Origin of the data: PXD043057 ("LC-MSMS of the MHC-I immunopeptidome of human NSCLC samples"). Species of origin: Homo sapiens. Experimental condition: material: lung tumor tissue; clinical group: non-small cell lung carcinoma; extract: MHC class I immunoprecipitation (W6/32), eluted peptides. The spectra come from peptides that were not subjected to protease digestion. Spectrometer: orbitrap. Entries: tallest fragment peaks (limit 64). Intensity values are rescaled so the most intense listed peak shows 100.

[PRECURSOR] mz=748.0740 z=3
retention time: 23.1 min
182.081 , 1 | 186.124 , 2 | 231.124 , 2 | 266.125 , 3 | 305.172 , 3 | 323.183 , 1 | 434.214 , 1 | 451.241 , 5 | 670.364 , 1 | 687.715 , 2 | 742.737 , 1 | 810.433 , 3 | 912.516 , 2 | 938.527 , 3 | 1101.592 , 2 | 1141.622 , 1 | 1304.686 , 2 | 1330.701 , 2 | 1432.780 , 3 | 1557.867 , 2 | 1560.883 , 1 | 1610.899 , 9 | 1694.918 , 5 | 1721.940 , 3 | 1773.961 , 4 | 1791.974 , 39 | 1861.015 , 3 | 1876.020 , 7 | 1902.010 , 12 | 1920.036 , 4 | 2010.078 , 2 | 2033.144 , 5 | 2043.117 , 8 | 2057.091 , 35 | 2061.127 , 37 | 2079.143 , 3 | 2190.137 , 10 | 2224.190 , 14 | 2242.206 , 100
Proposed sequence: GKHQPHKVTQYKKGKDSLY, 0.99
Modified residues: none
Chemical formula: C101H160N30O28
Theoretical neutral mass: 2241.2018 Da
Backbone bonds with an ion: 12 of 18
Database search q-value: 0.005
Observed mass: 2241.200 Da
Order not shown by the fragments: G1-K2, K7-V8, T9-Q10, G14-D16, S17-L18
Explained peaks:
m/z 182.081: y1
m/z 810.433: y7
m/z 938.527: y8
m/z 1101.592: y9
m/z 1330.701: y11
m/z 1557.867: y13
m/z 1694.918: y14
m/z 1791.974: y15
m/z 1920.036: y16
m/z 2057.091: y17
m/z 186.124: b2
m/z 323.183: b3
m/z 451.241: b4
m/z 912.516: b8
m/z 1141.622: b10
m/z 1304.686: b11
m/z 1432.780: b12
m/z 1560.883: b13
m/z 1861.015: b16
m/z 2061.127: b18
m/z 1773.961: y15-H2O
m/z 1902.010: y16-H2O
m/z 305.172: b3-H2O
m/z 434.214: b4-NH3
m/z 2043.117: b18-H2O
m/z 2033.144: a18
m/z 2242.206: prec
m/z 266.125: internal HQ